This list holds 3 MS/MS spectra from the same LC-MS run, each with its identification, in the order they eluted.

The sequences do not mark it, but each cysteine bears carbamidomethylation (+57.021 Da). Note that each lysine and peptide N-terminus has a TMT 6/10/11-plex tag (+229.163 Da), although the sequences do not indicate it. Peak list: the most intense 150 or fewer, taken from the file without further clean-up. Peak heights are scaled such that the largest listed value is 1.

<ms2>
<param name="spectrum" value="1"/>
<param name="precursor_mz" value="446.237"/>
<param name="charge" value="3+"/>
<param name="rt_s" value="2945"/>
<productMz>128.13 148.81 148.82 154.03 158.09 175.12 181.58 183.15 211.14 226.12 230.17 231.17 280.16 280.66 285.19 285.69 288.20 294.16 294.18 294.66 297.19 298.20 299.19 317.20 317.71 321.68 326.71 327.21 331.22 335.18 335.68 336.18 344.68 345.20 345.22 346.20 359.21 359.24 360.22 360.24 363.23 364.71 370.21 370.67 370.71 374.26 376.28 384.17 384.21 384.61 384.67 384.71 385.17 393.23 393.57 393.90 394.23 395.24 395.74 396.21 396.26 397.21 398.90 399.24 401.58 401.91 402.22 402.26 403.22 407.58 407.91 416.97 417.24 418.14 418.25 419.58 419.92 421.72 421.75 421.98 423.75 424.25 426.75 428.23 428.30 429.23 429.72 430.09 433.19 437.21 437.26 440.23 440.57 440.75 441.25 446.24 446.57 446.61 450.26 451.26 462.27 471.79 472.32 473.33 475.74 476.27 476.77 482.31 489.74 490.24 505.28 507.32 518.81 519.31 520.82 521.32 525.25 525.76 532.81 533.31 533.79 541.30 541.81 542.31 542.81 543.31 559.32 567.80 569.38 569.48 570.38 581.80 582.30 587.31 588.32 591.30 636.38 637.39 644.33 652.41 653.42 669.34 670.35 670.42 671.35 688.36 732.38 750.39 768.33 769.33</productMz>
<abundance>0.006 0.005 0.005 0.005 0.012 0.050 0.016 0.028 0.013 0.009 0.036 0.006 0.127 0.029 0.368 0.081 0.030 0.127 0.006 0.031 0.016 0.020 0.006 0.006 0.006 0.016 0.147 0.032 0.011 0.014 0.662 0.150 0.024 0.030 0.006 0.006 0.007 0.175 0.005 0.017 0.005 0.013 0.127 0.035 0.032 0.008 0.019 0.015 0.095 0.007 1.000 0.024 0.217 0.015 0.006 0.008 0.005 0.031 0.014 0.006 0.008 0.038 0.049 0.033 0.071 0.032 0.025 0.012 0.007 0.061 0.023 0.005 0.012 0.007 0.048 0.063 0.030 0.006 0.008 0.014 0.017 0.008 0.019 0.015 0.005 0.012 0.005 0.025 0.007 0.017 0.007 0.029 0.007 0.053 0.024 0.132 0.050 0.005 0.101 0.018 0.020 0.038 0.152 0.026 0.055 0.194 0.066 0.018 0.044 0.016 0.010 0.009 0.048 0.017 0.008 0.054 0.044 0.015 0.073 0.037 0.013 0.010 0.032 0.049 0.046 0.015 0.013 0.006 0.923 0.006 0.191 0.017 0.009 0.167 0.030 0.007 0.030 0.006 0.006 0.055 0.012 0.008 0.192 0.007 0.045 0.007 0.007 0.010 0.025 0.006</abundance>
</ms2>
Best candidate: YGHT(+79.97)PLAIR
Posterior probability: 99%
Mods: phosphorylation on T4
Share of listed intensity explained: 77%
Backbone bonds with an ion: 8 of 8
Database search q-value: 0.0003
Precursor neutral mass: 1335.689 Da
Peak annotations: 384.67 b4++, 569.38 y5, 335.68 b4-H3PO4++, 285.19 y5++, 385.17 b4++ 13C, 476.27 b7-H3PO4++, 670.35 b4-H3PO4, 570.38 y5 13C, 359.24 y3, 587.31 b3, 472.32 y4, 336.18 b4-H3PO4++ 13C, 326.71 y6-H3PO4++, 446.24 p+++, 294.16 b3++, 450.26 b2, 384.21 b5-H3PO4++, 285.69 y5++ 13C, 532.81 b8-H3PO4++, 476.77 b7-H3PO4++ 13C, 652.41 y6-H3PO4, 440.75 b6-H3PO4++, 175.12 y1, 446.57 p+++ 13C, 671.35 b4-H3PO4 13C, 489.74 b6++, 525.25 b7++, 533.31 b8-H3PO4++ 13C, 230.17 whole tag, 327.21 y6-H3PO4++ 13C, 395.24 y7-H3PO4++, 294.66 b3++ 13C, 588.32 b3 13C, 288.20 y2, 440.23 p-H2O+++, 183.15 PL-CO internal, 473.33 y4 13C, 768.33 b4, 441.25 b6-H3PO4++ 13C, 384.71 b5-H3PO4++ 13C, 451.26 b2 13C, 423.75 y8-H3PO4++, 581.80 b8++, 360.24 y3 13C, 490.24 b6++ 13C, 393.23 b1, 525.76 b7++ 13C, 395.74 y7-H3PO4++ 13C, 211.14 PL internal, 559.32 a3, 653.42 y6-H3PO4 13C, 158.09 y1-NH3, 750.39 y6, 582.30 b8++ 13C, 424.25 y8-H3PO4++ 13C, 440.57 p-H2O+++ 13C, 433.19 b5++, 732.38 y6-H2O, 231.17 whole tag 13C, 769.33 b4 13C, 128.13 reporter

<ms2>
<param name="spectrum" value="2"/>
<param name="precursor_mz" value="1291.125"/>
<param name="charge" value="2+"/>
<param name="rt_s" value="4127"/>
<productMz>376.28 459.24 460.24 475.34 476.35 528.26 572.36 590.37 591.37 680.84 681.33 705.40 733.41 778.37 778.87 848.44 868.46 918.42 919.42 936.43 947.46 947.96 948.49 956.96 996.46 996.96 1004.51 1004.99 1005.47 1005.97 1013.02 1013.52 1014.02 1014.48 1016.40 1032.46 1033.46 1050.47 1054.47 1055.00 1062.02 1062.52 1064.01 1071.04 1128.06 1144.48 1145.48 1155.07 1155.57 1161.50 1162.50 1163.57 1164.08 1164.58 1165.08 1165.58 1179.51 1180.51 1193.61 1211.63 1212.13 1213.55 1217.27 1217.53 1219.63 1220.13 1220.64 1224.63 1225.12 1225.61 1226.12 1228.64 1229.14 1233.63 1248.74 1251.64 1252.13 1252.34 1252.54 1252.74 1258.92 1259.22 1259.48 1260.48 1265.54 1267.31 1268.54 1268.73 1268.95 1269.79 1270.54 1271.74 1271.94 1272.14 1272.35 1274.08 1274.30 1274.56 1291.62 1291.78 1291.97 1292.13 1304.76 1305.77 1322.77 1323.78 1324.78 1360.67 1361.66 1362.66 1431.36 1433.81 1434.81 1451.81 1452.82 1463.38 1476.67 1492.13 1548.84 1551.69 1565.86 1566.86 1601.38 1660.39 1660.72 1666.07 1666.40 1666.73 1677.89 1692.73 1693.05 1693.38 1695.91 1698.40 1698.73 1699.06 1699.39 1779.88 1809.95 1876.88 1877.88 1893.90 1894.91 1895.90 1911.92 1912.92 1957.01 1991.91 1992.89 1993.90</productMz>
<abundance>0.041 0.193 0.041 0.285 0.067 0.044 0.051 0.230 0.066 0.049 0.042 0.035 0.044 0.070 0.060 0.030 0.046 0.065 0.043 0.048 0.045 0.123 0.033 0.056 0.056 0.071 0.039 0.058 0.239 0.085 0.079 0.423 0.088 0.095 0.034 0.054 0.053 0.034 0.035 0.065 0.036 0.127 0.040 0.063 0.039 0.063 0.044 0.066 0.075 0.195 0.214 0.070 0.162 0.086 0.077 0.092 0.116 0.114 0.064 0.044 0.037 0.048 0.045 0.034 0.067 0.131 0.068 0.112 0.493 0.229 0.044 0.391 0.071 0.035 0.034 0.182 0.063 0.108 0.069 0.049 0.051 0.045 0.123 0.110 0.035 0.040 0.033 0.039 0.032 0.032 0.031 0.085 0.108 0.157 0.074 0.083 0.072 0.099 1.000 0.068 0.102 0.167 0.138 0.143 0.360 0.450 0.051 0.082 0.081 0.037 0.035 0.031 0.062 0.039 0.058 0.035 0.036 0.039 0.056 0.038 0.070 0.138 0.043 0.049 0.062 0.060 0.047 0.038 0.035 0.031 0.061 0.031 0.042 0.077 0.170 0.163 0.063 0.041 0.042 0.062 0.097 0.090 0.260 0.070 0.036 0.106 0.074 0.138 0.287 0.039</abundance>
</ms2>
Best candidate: NDS(+79.97)FNENEPKYDDVK
Posterior probability: 99%
Mods: phosphorylation on S3
Share of listed intensity explained: 30%
Backbone bonds with an ion: 9 of 14
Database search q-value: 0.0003
Precursor neutral mass: 2580.235 Da
Peak annotations: 1323.78 y7 13C, 1322.77 y7, 1992.89 b12 13C, 475.34 y2, 590.37 y3, 1162.50 b8-H3PO4 13C, 1161.50 b8-H3PO4, 459.24 b2, 1305.77 y7-NH3, 1304.76 y7-H2O, 1991.91 b12, 1259.48 b8, 1260.48 b8 13C, 1893.90 b12-H3PO4, 1013.02 y13-H3PO4++, 1565.86 y9, 476.35 y2 13C, 591.37 y3 13C, 918.42 b6-H3PO4, 1434.81 y8-NH3, 1452.82 y8 13C, 1548.84 y9-NH3, 1032.46 b7-H3PO4, 1033.46 b7-H3PO4 13C, 572.36 y3-H2O, 1324.78 y7 13C2, 868.46 y5, 947.46 b12-H3PO4++, 528.26 b3-H3PO4, 733.41 PKYD internal, 919.42 b6-H3PO4 13C, 376.28 y1, 460.24 b2 13C, 1451.81 y8, 1993.90 b12 13C2, 1062.02 y13++, 1677.89 y10-NH3, 705.40 y4, 1016.40 b6, 1433.81 y8-H2O, 848.44 PKYDD internal

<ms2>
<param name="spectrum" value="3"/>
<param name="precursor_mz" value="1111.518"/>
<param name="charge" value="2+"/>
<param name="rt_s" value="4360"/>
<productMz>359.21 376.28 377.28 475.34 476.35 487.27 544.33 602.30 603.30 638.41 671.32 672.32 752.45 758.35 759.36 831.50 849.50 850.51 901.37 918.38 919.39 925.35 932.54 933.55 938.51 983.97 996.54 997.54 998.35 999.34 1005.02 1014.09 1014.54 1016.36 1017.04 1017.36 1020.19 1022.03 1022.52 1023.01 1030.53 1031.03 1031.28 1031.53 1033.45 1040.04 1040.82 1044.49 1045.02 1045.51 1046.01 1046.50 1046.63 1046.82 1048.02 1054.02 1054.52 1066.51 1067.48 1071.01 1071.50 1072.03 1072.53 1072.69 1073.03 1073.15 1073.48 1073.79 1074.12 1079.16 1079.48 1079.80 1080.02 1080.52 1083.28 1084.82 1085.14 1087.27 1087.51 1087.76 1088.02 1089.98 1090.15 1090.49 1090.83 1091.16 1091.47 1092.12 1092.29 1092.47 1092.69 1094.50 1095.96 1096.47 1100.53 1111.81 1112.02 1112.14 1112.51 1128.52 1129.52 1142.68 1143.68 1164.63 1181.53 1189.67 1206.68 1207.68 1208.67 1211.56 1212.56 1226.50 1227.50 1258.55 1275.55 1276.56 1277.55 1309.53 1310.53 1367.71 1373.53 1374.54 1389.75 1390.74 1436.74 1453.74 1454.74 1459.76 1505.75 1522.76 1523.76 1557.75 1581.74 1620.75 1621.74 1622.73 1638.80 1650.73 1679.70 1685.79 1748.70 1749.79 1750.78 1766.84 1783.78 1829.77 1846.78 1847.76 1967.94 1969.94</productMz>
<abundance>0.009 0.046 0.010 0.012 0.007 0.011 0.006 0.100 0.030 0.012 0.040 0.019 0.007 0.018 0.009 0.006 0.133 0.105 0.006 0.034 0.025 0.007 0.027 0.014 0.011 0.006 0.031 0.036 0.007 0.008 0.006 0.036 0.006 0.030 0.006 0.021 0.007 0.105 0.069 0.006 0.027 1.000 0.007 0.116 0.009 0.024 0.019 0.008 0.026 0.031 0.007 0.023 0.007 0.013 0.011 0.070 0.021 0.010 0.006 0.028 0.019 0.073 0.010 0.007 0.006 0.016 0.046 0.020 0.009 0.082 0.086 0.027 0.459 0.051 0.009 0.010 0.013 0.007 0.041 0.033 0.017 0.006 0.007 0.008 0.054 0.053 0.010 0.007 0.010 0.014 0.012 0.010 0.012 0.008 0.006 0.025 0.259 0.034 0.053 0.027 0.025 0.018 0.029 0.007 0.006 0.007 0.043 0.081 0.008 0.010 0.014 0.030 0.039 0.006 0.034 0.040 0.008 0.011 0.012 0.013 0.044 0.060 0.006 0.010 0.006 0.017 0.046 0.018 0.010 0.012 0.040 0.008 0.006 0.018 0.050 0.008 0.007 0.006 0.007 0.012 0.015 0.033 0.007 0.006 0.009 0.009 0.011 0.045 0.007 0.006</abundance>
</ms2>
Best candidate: EQDS(+79.97)SCPIM(+15.99)PNYVK
Posterior probability: 95%
Other possibilities: EQDSS(+79.97)CPIM(+15.99)PNYVK (prob. 5%)
Mods: phosphorylation on S4 and oxidation on M9
Share of listed intensity explained: 24%
Backbone bonds with an ion: 11 of 13
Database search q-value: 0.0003
Precursor neutral mass: 2221.021 Da
Peak annotations under the best match: 849.50 y5, 850.51 y5 13C, 602.30 b3, 1374.54 b9 13C, 376.28 y1, 1373.53 b9, 1206.68 y8, 671.32 b4-H3PO4, 1276.56 b9-H3PO4 13C, 1227.50 b8 13C, 997.54 y6 13C, 918.38 b6-H3PO4, 1275.55 b9-H3PO4, 996.54 y6, 603.30 b3 13C, 1016.36 b6, 1226.50 b8, 1128.52 b8-H3PO4, 932.54 y6-CH4SO, 919.39 b6-H3PO4 13C, 1129.52 b8-H3PO4 13C, 1017.36 b6 13C, 672.32 b4-H3PO4 13C, 1142.68 y8-CH4SO, 758.35 b5-H3PO4, 1620.75 y11, 1453.74 y10, 933.55 y6-CH4SO 13C, 1522.76 y11-H3PO4, 475.34 y2, 1310.53 b9-CH4SO 13C, 638.41 y3, 487.27 b2, 1309.53 b9-CH4SO, 377.28 y1 13C, 359.21 b1, 759.36 b5-H3PO4 13C, 999.34 b6-NH3, 1277.55 b9-H3PO4 13C2, 476.35 y2 13C, 752.45 y4, 998.35 b6-H2O

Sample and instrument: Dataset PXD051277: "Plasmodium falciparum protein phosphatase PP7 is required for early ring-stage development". The sample analysed here came from Plasmodium falciparum 3D7. Conditions of this sample: strain: 3D7 DiCre PP7-HA:loxP; material: schizonts (saponin-lysed parasite pellet); medium: RPMI 1640 with Albumax II in human erythrocytes; extract: SMOAC phosphopeptide enrichment, basic reversed-phase fractionation; tmt channels: vehicle (DMSO) vs rapamycin-induced PP7 disruption, 5 each; fraction: fraction 4. Enzymatic digestion was performed using trypsin. Instrument and fragmentation method: Orbitrap Eclipse, CID.